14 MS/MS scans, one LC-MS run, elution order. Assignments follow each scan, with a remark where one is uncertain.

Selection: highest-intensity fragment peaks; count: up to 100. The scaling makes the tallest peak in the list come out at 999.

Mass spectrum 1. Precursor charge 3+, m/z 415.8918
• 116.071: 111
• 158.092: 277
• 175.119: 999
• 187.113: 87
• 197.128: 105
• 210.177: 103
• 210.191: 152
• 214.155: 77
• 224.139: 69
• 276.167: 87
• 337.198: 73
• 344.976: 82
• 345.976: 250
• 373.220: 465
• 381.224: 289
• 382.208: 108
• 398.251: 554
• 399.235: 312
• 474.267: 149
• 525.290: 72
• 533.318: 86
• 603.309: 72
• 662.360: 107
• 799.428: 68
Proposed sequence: MQGKVVEIGER [low]; LQQTSGEKPTR selected as M+1 [very low]
Peak identities (first sequence):
  175.12 y1+
  158.09 y1-NH3+
  474.27 y4+
  603.31 y5+

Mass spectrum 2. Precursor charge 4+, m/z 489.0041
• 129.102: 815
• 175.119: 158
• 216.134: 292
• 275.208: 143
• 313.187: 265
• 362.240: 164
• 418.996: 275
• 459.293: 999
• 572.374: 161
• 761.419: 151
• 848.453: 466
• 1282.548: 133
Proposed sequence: KVHEN(+0.98)GEETAEGVIPSKK [high]
Peak identities:
  459.29 y4+
  129.10 y1-H2O+
  313.19 internal PSK
  362.24 y3+
  572.37 y5+
  275.21 y2+
  1282.55 b12+

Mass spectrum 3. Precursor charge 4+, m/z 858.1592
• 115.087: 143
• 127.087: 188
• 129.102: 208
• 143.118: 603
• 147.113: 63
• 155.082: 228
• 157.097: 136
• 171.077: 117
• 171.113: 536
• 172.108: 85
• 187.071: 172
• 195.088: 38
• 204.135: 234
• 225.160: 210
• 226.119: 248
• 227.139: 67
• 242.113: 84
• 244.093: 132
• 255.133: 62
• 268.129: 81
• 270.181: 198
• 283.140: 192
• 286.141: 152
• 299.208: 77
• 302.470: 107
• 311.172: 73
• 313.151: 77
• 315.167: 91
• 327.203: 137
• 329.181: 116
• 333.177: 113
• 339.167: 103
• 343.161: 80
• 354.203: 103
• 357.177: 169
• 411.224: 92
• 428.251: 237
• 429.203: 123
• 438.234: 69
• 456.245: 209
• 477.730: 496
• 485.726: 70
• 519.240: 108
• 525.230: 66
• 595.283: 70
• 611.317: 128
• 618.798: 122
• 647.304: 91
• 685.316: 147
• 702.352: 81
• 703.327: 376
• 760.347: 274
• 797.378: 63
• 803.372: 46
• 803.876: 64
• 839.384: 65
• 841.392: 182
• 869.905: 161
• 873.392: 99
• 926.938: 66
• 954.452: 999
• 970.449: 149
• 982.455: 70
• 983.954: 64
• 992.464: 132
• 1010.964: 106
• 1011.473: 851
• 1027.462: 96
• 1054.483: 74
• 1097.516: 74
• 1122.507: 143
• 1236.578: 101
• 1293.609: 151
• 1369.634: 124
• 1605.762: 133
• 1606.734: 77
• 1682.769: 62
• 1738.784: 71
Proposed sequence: GLVGEP(+15.99)GPAGSKGESGNKGEPGSAGPQGPPGPSGEEGK [very low]
Peak identities:
  954.45 y10+
  1011.47 y11+
  143.12 a2+
  171.11 b2+
  477.73 y10++
  703.33 y7+
  760.35 y8+
  226.12 internal PQ
  428.25 a5+
  204.14 y2+
  155.08 internal GP
  456.25 b5+
  129.10 y1-H2O+
  270.18 b3+
  283.14 internal GPQ
  127.09 internal GP-CO
  187.07 internal GE
  286.14 internal VGE
  1293.61 y14+
  685.32 y7-H2O+
  1122.51 y12-NH3+
  327.20 b4+
  157.10 internal VG
  1605.76 y18+
  429.20 y9++
  618.80 y13++
  171.08 internal P(+15.99)G
  333.18 y3+
  519.24 y5+
  339.17 internal P(+15.99)GPA
  1236.58 y13+
  315.17 y3-H2O+
  647.30 y14++
  242.11 internal PGS
  268.13 internal P(+15.99)GP
  343.16 y7-H2O++
  299.21 a4+
  313.15 internal PAGS
  1097.52 b25++
  438.23 b5-H2O+
  525.23 internal PGPSGE
  839.38 y9-H2O+
  803.88 y18++ iso1
  147.11 y1+
  803.37 y18++

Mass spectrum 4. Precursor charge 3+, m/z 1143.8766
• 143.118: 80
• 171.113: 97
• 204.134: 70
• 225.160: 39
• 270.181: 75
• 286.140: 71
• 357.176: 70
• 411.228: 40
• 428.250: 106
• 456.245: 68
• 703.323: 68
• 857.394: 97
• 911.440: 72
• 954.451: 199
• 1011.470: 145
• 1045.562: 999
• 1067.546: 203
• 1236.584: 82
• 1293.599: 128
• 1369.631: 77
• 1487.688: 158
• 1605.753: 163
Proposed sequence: no reliable match

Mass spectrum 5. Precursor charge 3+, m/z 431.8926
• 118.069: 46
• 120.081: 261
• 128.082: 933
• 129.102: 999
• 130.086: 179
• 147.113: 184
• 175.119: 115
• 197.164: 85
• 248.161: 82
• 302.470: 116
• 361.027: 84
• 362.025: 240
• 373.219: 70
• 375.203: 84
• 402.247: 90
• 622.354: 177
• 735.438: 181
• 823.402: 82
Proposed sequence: KKTDQELSDTK selected as M+1 [low]
Peak identities:
  129.10 b2++
  147.11 y1+
  130.09 y1-NH3+
  248.16 y2+

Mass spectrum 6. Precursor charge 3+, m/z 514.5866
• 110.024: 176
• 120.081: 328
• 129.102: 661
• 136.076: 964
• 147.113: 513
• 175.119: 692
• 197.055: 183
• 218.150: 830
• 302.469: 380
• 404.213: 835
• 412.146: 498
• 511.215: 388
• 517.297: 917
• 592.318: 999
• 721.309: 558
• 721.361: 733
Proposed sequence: KNGEEYVEGNFVR selected as M+1 [high]
Peak identities:
  592.32 y5+
  136.08 imm. Y
  721.36 y6+
  175.12 y1+
  721.31 b6+
  120.08 imm. F

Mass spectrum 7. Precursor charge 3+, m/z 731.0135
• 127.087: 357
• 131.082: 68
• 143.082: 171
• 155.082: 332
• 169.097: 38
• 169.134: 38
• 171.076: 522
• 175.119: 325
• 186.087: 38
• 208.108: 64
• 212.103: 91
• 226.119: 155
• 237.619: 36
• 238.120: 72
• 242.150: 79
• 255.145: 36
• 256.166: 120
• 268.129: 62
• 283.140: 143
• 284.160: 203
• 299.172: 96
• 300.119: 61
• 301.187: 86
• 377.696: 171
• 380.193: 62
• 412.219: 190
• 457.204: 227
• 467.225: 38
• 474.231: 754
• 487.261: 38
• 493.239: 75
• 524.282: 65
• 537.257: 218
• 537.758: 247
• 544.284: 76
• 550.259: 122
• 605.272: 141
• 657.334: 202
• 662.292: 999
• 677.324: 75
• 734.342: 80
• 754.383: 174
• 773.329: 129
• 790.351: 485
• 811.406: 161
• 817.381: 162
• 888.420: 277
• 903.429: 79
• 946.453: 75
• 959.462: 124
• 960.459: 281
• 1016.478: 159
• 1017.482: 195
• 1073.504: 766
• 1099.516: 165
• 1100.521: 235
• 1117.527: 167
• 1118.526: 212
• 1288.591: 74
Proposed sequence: GASGPAGPP(+15.99)GAQGPP(+15.99)GLQGMP(+15.99)GER [very low]
Peak identities:
  662.29 y6+
  1073.50 y10+
  474.23 y4+
  171.08 internal P(+15.99)G
  790.35 y7+
  127.09 internal GP-CO
  155.08 internal GP
  175.12 y1+
  960.46 y9+
  537.76 y10++ iso1
  1100.52 b14-H2O+
  457.20 y4-NH3+
  537.26 y10++
  1118.53 b14+
  284.16 internal P(+15.99)GL
  412.22 internal P(+15.99)GLQ
  143.08 internal P(+15.99)G-CO
  226.12 internal GPA
  283.14 internal QGP
  605.27 y5+
  773.33 y7-NH3+
  299.17 internal GLQ
  242.15 internal LQ
  903.43 y8+
  493.24 internal PAGPP(+15.99)G
  1288.59 b16+
  268.13 internal GPP(+15.99)
  300.12 internal P(+15.99)GE
  467.23 internal PP(+15.99)GAQ
  169.10 internal PA
  186.09 internal QG
  237.62 y4++

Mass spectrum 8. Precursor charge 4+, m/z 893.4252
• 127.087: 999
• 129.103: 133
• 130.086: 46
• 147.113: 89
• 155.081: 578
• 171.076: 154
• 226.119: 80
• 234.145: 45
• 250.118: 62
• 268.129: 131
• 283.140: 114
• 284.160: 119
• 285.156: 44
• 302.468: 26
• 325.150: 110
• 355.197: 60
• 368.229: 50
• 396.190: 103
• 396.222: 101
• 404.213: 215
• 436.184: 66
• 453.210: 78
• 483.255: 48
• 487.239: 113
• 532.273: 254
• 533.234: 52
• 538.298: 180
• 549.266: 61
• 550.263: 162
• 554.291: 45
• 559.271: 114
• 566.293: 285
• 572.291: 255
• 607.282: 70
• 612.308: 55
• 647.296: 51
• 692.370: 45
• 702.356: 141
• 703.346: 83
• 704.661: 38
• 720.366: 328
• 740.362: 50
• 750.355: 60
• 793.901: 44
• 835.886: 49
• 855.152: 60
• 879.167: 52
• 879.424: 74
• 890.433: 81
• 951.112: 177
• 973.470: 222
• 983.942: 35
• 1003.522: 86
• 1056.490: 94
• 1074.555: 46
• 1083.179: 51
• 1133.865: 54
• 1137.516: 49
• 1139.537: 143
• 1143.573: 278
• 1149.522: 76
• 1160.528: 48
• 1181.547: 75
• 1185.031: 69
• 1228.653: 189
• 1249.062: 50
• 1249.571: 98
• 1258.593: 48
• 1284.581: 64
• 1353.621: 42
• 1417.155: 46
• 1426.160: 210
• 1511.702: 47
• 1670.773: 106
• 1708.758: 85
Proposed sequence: unidentified

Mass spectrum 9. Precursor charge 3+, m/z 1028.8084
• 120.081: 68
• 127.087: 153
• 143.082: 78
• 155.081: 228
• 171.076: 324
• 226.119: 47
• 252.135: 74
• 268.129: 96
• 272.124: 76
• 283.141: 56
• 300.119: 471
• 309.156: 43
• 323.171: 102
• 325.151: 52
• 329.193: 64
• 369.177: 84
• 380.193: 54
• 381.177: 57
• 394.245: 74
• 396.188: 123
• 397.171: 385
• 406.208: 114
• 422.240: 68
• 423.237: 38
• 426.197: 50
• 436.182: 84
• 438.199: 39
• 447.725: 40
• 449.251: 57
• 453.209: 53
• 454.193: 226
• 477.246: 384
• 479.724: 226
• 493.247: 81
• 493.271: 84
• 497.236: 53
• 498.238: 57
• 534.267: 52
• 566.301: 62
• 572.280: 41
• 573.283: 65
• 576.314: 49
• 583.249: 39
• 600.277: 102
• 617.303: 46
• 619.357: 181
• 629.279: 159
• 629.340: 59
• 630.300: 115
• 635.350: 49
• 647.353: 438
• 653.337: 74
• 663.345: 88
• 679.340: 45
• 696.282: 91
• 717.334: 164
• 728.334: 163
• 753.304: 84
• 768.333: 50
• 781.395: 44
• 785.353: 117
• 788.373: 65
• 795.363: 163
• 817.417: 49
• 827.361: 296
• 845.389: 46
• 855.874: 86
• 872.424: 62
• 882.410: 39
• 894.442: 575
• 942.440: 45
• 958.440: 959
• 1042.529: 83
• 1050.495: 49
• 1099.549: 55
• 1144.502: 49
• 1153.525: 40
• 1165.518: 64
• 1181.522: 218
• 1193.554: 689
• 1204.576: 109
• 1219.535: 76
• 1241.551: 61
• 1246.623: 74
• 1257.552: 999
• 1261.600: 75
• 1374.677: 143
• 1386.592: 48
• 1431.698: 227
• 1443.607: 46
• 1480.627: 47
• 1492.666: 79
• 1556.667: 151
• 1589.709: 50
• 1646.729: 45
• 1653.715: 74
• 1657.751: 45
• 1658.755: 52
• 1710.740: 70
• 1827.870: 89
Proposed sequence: GLPGPPGAP(+15.99)GPQGFQGPP(+15.99)GEP(+15.99)GEP(+15.99)GASGPM(+15.99)GPR [low]; GLPGPPGAP(+15.99)GPQGFQGPP(+15.99)GEP(+15.99)GEP(+15.99)GASGP(+15.99)MGPR [very low]
Peak identities (first sequence):
  1257.55 y13+
  958.44 y10+
  1193.55 y13-CH4SO+
  894.44 y10-CH4SO+
  300.12 internal P(+15.99)GE
  647.35 b8+
  397.17 internal PP(+15.99)GE
  477.25 internal PGPPGA
  827.36 y17++
  1431.70 b16+
  479.72 y10++
  619.36 a8+
  717.33 y7+
  795.36 y17-CH4SO++
  629.28 y13++
  1556.67 y16+
  1374.68 b15+
  396.19 internal P(+15.99)GPQ
  630.30 y6+
  406.21 internal PGPPG
  600.28 internal P(+15.99)GPQGF
  323.17 internal PPGA
  268.13 internal P(+15.99)GP
  1827.87 b20+
  855.87 y18++
  1042.53 b12+
  1492.67 y16-CH4SO+
  1219.54 y25++
  252.14 internal PGP
  653.34 y7-CH4SO+
  1246.62 b14+
  394.25 a5+
  1653.72 y17+
  1710.74 y18+
  120.08 imm. F
  422.24 b5+
  788.37 y8+
  573.28 y5+
  329.19 y3+
  566.30 y6-CH4SO+
  629.34 b8-H2O+
  283.14 internal GPQ
  1099.55 b13+
  453.21 internal P(+15.99)GPQG
  325.15 internal GPP(+15.99)G
  1589.71 y17-CH4SO+
  1144.50 y12+
  817.42 b10+
  576.31 b7+
  1386.59 y14+
  226.12 internal PGA
  1443.61 y15+
  845.39 y9+
  1646.73 y18-CH4SO+
  781.40 y9-CH4SO+
  309.16 internal GPPG
  447.73 y10-CH4SO++

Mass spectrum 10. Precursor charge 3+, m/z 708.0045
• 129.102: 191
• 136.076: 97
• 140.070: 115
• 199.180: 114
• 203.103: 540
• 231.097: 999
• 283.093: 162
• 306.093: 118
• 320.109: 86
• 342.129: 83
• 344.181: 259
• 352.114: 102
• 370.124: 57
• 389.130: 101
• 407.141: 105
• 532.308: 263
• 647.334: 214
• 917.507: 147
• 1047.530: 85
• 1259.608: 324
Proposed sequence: TEIIGC(+45.99)VTPDGTEIN(+0.98)AGEKK [high]
Peak identities:
  231.10 b2+
  203.10 a2+
  1259.61 y12+
  532.31 y5+
  344.18 b3+
  647.33 y6+
  129.10 y1-H2O+
  306.09 internal GC(+45.99)V
  407.14 internal GC(+45.99)VT
  320.11 internal IGC(+45.99)
  1047.53 y10+

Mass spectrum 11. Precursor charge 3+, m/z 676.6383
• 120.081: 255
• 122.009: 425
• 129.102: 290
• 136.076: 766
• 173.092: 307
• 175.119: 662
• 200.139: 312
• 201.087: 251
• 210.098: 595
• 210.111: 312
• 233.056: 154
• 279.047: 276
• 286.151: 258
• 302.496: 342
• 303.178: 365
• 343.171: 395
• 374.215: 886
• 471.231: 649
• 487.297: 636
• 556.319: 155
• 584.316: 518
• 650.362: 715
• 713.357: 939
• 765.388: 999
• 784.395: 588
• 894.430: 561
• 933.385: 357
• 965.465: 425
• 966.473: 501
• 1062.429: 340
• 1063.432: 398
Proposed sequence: RADQIEAC(+45.99)EAEDYLAQR selected as M+1 [very high]
Peak identities:
  765.39 y6+
  713.36 b6+
  374.22 y3+
  136.08 imm. Y
  650.36 y5+
  175.12 y1+
  471.23 b4+
  487.30 y4+
  784.40 b7+
  894.43 y7+
  584.32 b5+
  966.47 y8+ iso1
  965.47 y8+
  1063.43 b9+ iso1
  343.17 b3+
  303.18 y2+
  933.39 b8+
  1062.43 b9+
  173.09 internal EA-CO
  279.05 internal C(+45.99)E
  286.15 y2-NH3+
  201.09 internal EA
  556.32 a5+

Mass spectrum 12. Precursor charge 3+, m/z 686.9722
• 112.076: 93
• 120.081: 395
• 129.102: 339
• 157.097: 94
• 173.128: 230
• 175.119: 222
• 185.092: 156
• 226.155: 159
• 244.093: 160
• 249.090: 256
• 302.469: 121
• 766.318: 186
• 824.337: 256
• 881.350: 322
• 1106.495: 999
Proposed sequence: M(+15.99)TEFADQLPKDEC(+45.99)EALR selected as M+1 [high]
Peak identities:
  1106.50 y9+
  120.08 imm. F
  881.35 y7+
  249.09 b2+
  175.12 y1+
  766.32 y6+
  244.09 internal DQ
  226.16 internal PK
  185.09 b2-CH4SO+

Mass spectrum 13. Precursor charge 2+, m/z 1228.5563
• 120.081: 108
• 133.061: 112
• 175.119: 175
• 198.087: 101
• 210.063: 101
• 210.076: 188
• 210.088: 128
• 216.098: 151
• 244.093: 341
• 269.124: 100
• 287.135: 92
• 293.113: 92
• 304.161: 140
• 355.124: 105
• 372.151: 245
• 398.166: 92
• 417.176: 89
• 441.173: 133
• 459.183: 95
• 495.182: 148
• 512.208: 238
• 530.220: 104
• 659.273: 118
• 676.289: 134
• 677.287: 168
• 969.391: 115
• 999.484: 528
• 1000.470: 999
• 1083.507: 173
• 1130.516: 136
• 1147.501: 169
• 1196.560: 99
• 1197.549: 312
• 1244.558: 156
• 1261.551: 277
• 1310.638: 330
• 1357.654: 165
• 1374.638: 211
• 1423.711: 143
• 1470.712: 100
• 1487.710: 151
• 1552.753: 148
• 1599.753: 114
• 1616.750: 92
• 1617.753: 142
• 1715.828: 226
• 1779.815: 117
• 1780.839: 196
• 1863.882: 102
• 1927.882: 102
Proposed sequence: DQQSAFYEILNM(+15.99)PNLNEEQ(+0.98)R [high]
Peak identities:
  1000.47 y8+
  244.09 b2+
  1310.64 y11-CH4SO+
  1197.55 y10-CH4SO+
  1261.55 y10+
  372.15 b3+
  512.21 b5-H2O+
  1715.83 y14-CH4SO+
  1374.64 y11+
  1780.84 b15+
  175.12 y1+
  1083.51 y9-CH4SO+
  1147.50 y9+
  677.29 b6+
  216.10 a2+
  1487.71 y12+
  1552.75 y13-CH4SO+
  1423.71 y12-CH4SO+
  1617.75 y13+ iso1
  304.16 y2+
  676.29 y5+
  441.17 b4-H2O+
  659.27 b6-H2O+
  1779.82 y14+
  969.39 b8+
  1599.75 y13-NH3+
  120.08 imm. F
  355.12 b3-NH3+
  530.22 b5+
  1196.56 precursor-CH4SO++
  459.18 b4+
  1616.75 y13+
  287.14 y2-NH3+
  293.11 internal YE

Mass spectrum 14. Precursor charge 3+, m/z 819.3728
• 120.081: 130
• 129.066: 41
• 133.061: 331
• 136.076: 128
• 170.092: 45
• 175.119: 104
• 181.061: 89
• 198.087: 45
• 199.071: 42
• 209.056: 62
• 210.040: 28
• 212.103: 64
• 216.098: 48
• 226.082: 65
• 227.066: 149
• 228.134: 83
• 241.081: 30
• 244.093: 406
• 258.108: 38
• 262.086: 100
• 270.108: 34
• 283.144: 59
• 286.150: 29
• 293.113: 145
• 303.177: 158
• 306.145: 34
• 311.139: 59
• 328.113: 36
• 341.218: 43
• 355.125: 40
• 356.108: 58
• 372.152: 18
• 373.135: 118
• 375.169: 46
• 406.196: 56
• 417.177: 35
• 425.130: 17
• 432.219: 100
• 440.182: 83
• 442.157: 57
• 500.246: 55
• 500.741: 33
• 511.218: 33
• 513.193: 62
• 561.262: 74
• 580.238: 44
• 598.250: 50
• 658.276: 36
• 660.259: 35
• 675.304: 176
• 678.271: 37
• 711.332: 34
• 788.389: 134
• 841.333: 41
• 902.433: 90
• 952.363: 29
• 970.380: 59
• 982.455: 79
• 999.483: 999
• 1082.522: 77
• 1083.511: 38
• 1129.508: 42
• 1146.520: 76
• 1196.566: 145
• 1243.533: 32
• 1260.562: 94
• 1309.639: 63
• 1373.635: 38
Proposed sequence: DQQ(+0.98)SAFYEILNM(+15.99)PNLNEEQR [very high]
Peak identities:
  999.48 y8+
  244.09 b2+
  675.30 y5+
  303.18 y2+
  227.07 b2-NH3+
  1196.57 y10-CH4SO+
  293.11 internal YE
  788.39 y6+
  120.08 imm. F
  136.08 imm. Y
  373.14 b3+
  175.12 y1+
  432.22 y3+
  262.09 internal NM(+15.99)
  1260.56 y10+
  902.43 y7+
  440.18 internal FYE
  228.13 internal LN
  982.46 y8-NH3+
  1082.52 y9-CH4SO+
  1146.52 y9+
  561.26 y4+
  226.08 b2-H2O+
  212.10 internal PN
  1309.64 y11-CH4SO+
  513.19 b5-H2O+
  283.14 internal FY-CO
  311.14 internal FY
  970.38 b8+
  356.11 b3-NH3+
  442.16 b4-H2O+
  406.20 internal YEI
  500.25 y8++
  216.10 a2+
  375.17 internal LNM(+15.99)
  341.22 internal ILN
  841.33 b7+
  355.13 b3-H2O+
  258.11 internal QQ(+0.98)
  1373.64 y11+
  678.27 b6+
  658.28 y5-NH3+
  660.26 b6-H2O+
  306.15 internal SAF
  511.22 internal AFYE
  1243.53 y10-NH3+
  952.36 b8-H2O+
  286.15 y2-NH3+

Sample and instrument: Organisms in this study: Caenorhabditis elegans and Homo sapiens. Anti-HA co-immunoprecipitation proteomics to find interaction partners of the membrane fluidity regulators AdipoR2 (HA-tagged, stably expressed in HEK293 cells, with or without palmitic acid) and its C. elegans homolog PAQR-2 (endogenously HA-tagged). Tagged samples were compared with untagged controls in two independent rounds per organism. Experimental condition: material: whole worms; extract: anti-HA immunoprecipitate; method: Q Exactive HF, HCD. Protein digestion was performed with trypsin. Method used for fragmentation: HCD.